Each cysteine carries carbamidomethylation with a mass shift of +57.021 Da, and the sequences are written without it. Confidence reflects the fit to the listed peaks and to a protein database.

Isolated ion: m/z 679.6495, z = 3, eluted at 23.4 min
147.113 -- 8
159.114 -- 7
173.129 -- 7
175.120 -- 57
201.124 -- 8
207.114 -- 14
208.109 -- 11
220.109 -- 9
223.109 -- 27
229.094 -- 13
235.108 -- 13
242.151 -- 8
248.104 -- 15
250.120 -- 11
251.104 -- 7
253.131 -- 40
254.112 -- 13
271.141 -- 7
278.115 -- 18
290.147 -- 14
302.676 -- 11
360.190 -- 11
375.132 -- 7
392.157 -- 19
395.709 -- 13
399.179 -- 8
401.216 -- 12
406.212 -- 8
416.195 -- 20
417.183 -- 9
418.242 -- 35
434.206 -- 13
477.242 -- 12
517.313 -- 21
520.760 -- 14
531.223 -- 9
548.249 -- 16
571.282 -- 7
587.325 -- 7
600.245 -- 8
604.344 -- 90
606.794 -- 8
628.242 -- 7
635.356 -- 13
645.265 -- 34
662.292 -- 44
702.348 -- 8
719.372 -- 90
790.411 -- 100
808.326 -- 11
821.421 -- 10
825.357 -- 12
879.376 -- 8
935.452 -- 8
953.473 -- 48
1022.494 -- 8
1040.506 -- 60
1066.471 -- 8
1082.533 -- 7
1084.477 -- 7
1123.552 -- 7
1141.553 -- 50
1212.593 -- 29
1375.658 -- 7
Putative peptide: not identified

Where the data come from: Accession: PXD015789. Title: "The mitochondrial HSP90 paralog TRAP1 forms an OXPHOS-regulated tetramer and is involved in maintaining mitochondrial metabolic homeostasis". In terms of species, the sample is from Homo sapiens. Experimental condition: strain: HEK293T; material: mitochondrial lysate pull-down; treatment: bait: TRAP1 ΔStrap (hyperactive ATPase). Digestion enzyme: trypsin. Fragment spectra were generated by HCD and measured on Q Exactive.